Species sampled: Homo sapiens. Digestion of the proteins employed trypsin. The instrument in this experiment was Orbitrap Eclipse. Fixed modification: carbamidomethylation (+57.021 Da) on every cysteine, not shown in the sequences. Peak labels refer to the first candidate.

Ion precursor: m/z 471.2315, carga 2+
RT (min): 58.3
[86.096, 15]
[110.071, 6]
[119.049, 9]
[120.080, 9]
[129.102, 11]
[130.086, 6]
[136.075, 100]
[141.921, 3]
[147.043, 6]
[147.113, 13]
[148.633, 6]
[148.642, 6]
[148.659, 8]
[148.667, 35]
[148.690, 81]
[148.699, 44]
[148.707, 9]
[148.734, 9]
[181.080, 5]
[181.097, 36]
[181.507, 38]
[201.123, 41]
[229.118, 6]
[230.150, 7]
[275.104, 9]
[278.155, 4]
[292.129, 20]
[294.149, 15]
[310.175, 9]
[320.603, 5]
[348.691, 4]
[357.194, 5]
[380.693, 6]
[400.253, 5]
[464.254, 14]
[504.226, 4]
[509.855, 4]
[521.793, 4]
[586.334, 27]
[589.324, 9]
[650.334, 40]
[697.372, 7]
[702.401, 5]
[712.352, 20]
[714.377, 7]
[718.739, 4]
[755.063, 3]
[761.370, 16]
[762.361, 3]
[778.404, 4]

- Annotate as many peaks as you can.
  86.096 = L/I immonium, 129.102 = y1-H2O, 130.086 = y1-NH3, 136.075 = Y immonium, 147.113 = y1, 230.150 = y2-CH4SO, 275.104 = b2-NH3, 292.129 = b2, 294.149 = y2, 357.194 = internal WGI, 400.253 = y4-CH4SO, 464.254 = y4, 504.226 = internal WGIM[Oxidation], 586.334 = y5-CH4SO, 650.334 = y5, 761.370 = y6-NH3

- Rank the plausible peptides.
  YQWGIM[Oxidation]K (secure, 99%)

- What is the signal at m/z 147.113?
  m/z 147.113 is labelled y1, which refers to the last residue (K), charge 1+.

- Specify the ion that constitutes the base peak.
  m/z 136.075: Y immonium, the immonium ion of tyrosine.

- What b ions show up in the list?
  b2.

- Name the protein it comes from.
  Leucine--tRNA ligase, cytoplasmic (LARS1, Q9P2J5), residues 156 to 162.